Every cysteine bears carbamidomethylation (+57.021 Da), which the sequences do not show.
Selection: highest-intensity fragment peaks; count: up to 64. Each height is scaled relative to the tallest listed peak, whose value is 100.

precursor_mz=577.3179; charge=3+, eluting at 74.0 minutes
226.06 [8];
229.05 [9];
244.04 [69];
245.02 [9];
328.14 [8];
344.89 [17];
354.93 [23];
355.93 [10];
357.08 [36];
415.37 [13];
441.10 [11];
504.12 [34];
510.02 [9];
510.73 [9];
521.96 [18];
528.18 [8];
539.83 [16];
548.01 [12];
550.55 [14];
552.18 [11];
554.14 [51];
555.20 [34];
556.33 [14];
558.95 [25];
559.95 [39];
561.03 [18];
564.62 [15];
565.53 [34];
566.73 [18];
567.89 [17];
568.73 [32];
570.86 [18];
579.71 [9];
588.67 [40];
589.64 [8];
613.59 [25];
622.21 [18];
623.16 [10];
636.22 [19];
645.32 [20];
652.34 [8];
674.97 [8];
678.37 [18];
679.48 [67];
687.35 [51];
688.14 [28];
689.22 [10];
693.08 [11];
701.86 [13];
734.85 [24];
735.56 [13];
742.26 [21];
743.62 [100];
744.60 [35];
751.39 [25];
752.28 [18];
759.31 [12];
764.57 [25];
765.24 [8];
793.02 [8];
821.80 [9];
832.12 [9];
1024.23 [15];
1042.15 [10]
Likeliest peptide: VEVLLGGDDGSLAFIPK
Est. probability: 0.99
Chemical formula: C79H128N18O25 | Backbone bonds with an ion: 8 of 16 | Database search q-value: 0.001
Ions assigned:
226.06 [8] ?;
229.05 [9] b2;
244.04 [69] y2;
245.02 [9] ?;
328.14 [8] b3;
344.89 [17] ?;
354.93 [23] ?;
355.93 [10] ?;
357.08 [36] y3;
415.37 [13] ?;
441.10 [11] b4;
504.12 [34] y4;
510.02 [9] ?;
510.73 [9] ?;
521.96 [18] ?;
528.18 [8] ?;
539.83 [16] ?;
548.01 [12] ?;
550.55 [14] ?;
552.18 [11] ?;
554.14 [51] b5;
555.20 [34] ?;
556.33 [14] ?;
558.95 [25] ?;
559.95 [39] y11++;
561.03 [18] ?;
564.62 [15] ?;
565.53 [34] ?;
566.73 [18] ?;
567.89 [17] ?;
568.73 [32] ?;
570.86 [18] ?;
579.71 [9] ?;
588.67 [40] y12++;
589.64 [8] ?;
613.59 [25] b13++;
622.21 [18] ?;
623.16 [10] ?;
636.22 [19] ?;
645.32 [20] y13++;
652.34 [8] ?;
674.97 [8] ?;
678.37 [18] b14-H2O++;
679.48 [67] ?;
687.35 [51] b14++;
688.14 [28] ?;
689.22 [10] ?;
693.08 [11] ?;
701.86 [13] y14++;
734.85 [24] b15-H2O++;
735.56 [13] ?;
742.26 [21] ?;
743.62 [100] b15++;
744.60 [35] ?;
751.39 [25] y15++;
752.28 [18] ?;
759.31 [12] ?;
764.57 [25] ?;
765.24 [8] b8-H2O;
793.02 [8] ?;
821.80 [9] ?;
832.12 [9] ?;
1024.23 [15] ?;
1042.15 [10] ?

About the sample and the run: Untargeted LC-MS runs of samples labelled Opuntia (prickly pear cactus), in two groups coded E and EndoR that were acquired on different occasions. The enzyme used for digestion was trypsin. Which fragmentation method? CID. Low-resolution MS/MS; allow 0.5 m/z on fragment masses.